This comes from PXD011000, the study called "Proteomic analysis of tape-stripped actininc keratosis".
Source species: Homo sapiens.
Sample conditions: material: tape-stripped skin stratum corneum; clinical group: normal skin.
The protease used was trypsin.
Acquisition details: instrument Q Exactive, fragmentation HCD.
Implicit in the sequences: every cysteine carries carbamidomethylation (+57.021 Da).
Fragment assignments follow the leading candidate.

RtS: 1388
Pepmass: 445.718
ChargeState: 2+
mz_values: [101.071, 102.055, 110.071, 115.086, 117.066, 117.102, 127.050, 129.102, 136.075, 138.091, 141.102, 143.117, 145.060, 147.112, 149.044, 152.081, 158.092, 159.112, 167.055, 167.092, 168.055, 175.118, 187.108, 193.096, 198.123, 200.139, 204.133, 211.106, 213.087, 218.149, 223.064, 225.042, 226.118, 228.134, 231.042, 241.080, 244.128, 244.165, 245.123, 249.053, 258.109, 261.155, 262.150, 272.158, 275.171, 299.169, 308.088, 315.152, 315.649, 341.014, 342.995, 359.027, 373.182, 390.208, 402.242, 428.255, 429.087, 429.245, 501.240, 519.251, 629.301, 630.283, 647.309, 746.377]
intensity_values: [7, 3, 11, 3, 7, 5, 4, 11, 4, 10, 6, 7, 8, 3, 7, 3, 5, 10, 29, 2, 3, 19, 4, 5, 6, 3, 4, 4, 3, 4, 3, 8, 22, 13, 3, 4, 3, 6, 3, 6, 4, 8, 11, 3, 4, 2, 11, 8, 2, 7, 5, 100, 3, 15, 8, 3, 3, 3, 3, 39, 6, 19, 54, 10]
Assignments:
- 175.12: y1 +R
- 262.15: y2 +S
- 390.21: y3 +Q
- 519.25: y4 +E
- 647.31: y5 +Q
- 746.38: y6 +V
- 145.06: b2 +GS
- 244.13: b3 +V
- 158.09: y1-NH3
- 245.12: y2-NH3
- 373.18: y3-NH3
- 501.24: y4-H2O
- 630.28: y5-NH3
- 315.15: y5-H2O++
- 127.05: b2-H2O
- 226.12: b3-H2O
- 117.07: a2
- 159.11: internal-SV-CO
- 187.11: internal-SV
- 200.14: internal-VQ-CO
- 228.13: internal-VQ
- 258.11: internal-QE
- 101.07: imm Q
- 102.06: imm E
Peptide matches:
#1 GSVQEQSR - very high
Modifications: none; Formula: C34H59N13O15; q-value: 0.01; Source protein: Filaggrin (FLG, P20930); Location: 3241-3248; Neutral mass: 889.421 Da; Order not fixed by the main ion series: G1-S2